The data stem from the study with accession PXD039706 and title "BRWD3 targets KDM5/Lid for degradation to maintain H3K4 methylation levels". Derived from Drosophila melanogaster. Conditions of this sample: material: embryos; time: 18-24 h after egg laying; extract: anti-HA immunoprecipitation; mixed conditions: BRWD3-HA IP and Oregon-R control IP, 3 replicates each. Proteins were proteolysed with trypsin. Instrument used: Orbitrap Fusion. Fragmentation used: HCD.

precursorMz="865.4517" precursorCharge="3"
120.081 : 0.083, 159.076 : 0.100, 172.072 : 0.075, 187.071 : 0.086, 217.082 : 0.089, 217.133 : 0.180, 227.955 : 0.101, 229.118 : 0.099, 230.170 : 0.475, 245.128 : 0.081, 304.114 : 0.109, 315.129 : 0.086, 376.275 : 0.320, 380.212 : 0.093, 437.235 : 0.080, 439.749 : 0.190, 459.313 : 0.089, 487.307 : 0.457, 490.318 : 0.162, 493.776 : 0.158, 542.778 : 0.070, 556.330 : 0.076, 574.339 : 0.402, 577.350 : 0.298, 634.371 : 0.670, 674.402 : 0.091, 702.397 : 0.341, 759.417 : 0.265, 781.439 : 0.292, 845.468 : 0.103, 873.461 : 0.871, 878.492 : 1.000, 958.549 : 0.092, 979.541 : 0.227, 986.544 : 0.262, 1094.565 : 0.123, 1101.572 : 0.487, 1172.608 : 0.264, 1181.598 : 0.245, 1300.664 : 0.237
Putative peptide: (tmt)-SGLSQGNIDAQLSDTPFGSNK(tmt)
Confidence: secure
Modifications: a TMT 6/10/11-plex tag on the N-terminus and a TMT 6/10/11-plex tag on K21; Molecular formula: C105[13C]8H182N28[15N]2O39; Precursor error: -2.2 ppm; Bond coverage: 18 of 20; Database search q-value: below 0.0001; Organism: Drosophila melanogaster; Order taken from the database: S1-L3
Fragment assignments:
120.081,imm F
159.076,int(DA-28)
172.072,int(GN)
187.071,int(DA)
217.082,int(DT)
217.133,int(PF-28)
229.118,int(ID)
230.170,whole tag
245.128,int(PF)
304.114,int(SDT)
315.129,int(DAQ)
376.275,y1
439.749,y6^2
459.313,a3
487.307,b3
490.318,y2
556.330,b4-18
574.339,b4
577.350,y3
634.371,y4
674.402,a5
702.397,b5
759.417,b6
781.439,y5
845.468,a7
873.461,b7
878.492,y6
958.549,a8
979.541,y7
986.544,b8
1094.565,y8
1101.572,b9
1172.608,b10
1181.598,y9
1300.664,b11